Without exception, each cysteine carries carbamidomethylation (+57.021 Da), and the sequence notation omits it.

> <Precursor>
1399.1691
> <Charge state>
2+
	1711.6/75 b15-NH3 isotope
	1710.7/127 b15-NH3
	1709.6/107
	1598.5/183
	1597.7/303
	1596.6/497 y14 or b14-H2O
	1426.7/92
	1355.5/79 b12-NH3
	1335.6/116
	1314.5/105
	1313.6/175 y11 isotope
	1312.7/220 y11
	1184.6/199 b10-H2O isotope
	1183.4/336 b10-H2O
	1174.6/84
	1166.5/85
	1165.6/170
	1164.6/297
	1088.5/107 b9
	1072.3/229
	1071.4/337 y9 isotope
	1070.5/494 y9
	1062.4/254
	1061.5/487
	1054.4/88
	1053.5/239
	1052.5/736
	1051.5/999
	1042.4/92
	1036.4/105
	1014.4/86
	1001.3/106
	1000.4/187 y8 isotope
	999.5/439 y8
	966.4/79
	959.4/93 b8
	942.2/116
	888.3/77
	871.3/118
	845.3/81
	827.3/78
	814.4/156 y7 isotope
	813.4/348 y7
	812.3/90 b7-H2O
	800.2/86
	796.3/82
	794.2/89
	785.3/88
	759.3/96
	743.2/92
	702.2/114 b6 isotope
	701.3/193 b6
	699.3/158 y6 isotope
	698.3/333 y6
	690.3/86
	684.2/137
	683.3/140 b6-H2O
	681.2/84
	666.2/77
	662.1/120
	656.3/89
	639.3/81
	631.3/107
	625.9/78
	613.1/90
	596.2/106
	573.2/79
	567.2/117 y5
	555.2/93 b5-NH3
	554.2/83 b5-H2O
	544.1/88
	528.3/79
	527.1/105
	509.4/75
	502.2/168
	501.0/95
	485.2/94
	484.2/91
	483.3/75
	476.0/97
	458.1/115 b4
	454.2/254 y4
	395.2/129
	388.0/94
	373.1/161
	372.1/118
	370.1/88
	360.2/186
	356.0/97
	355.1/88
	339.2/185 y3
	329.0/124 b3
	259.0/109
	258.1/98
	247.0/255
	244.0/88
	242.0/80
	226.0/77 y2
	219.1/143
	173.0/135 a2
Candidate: SLQENEEEEIGNLELAWDMLDLAK[Label:13C(6)15N(2)]
Probability: 99%
Alternatives: none found
Chemical formula: C114[13C]6H189N27[15N]2O45S | Explained intensity: 38% | Protein match: Nuclear autoantigenic sperm protein (NASP, P49321) | Position in protein: 503-526

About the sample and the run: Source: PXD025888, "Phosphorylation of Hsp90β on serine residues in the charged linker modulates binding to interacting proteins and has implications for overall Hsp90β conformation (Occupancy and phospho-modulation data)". The sample under study is from Homo sapiens. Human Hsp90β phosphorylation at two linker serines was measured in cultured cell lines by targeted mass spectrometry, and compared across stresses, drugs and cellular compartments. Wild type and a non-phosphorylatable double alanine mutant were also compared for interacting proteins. What were the spectra measured on? Orbitrap Fusion. Low-resolution MS/MS; allow 0.5 m/z on fragment masses.